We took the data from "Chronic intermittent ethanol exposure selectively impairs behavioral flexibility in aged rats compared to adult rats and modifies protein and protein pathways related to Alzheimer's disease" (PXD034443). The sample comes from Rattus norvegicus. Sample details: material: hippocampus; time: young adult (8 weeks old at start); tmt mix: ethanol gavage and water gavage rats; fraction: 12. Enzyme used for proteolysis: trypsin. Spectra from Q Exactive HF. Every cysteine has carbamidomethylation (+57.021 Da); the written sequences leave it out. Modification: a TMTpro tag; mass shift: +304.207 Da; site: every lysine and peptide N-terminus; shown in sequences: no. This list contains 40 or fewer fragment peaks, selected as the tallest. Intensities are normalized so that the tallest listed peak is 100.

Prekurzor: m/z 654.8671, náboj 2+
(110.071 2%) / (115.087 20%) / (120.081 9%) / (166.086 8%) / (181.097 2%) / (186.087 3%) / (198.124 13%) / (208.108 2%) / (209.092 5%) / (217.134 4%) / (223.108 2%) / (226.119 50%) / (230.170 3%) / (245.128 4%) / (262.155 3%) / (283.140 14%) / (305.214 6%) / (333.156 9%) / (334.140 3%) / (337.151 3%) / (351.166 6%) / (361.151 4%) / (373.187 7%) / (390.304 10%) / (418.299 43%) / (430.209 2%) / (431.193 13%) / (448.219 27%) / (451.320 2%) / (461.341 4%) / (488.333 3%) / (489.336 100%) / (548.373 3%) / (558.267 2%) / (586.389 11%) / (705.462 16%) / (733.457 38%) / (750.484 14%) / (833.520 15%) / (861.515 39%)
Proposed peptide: LAPFQPQGF (prob. 99%)
Modified residues: only the fixed ones
Precursor mass error: -0.2 ppm
Intensity explained: 87%
Backbone bonds with an ion: 8 of 8
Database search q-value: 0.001
Source protein: Rap guanine nucleotide exchange factor 2 (Rapgef2, F1M386)
Peptide ends: one end was not made by the enzyme
Matched peaks:
(110.071 2%) (none) / (115.087 20%) (none) / (120.081 9%) (immonium F) / (166.086 8%) (y1) / (181.097 2%) (none) / (186.087 3%) (int QG) / (198.124 13%) (int QP-CO) / (208.108 2%) (none) / (209.092 5%) (none) / (217.134 4%) (int PF-CO) / (223.108 2%) (y2) / (226.119 50%) (int QP) / (230.170 3%) (none) / (245.128 4%) (int PF) / (262.155 3%) (none) / (283.140 14%) (int PQG) / (305.214 6%) (intact tag) / (333.156 9%) (y3-H2O) / (334.140 3%) (y3-NH3) / (337.151 3%) (none) / (351.166 6%) (y3) / (361.151 4%) (none) / (373.187 7%) (int PFQ) / (390.304 10%) (a1) / (418.299 43%) (b1) / (430.209 2%) (y4-H2O) / (431.193 13%) (y4-NH3) / (448.219 27%) (y4) / (451.320 2%) (none) / (461.341 4%) (a2) / (488.333 3%) (none) / (489.336 100%) (b2) / (548.373 3%) (none) / (558.267 2%) (none) / (586.389 11%) (b3) / (705.462 16%) (a4) / (733.457 38%) (b4) / (750.484 14%) (none) / (833.520 15%) (a5) / (861.515 39%) (b5)